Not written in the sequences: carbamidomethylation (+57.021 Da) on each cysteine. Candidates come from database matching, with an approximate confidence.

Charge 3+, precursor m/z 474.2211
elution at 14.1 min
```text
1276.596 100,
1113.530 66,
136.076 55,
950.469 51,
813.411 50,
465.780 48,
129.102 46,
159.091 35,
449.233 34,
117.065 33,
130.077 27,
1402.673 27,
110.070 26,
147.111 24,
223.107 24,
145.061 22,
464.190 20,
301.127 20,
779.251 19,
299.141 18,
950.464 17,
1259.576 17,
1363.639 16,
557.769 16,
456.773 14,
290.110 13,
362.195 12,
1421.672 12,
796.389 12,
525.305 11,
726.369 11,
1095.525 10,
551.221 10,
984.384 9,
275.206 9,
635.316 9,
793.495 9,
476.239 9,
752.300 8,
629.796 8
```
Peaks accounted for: 1276.60 -> y10, 1113.53 -> y9, 136.08 -> Imm-Y, 950.47 -> y8, 813.41 -> y7, 129.10 -> y1-H2O, 117.07 -> a2, 110.07 -> Imm-H, 147.11 -> y1, 145.06 -> b2, 464.19 -> internal YYH, 1259.58 -> y10-NH3, 1363.64 -> y11, 290.11 -> b3-H2O, 796.39 -> y7-NH3, 525.31 -> y4, 726.37 -> y6, 1095.53 -> y9-H2O, 551.22 -> internal SYYH, 275.21 -> y2, 629.80 -> y10-H2O^2+
Peptide call: GSYYHSSNSYKK
Reliability: 99%
Close rivals: none close
Chemical formula: C63H89N17O21; Monoisotopic mass: 1419.6419 Da; Precursor neutral mass: 1419.641 Da; Order not fixed by the main ion series: S7-N8, S9-Y10

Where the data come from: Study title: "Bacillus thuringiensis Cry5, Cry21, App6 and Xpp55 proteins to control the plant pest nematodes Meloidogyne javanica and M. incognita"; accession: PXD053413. Organism of origin: Bacillus thuringiensis. Digest: trypsin. Instrument for these spectra: TripleTOF 6600.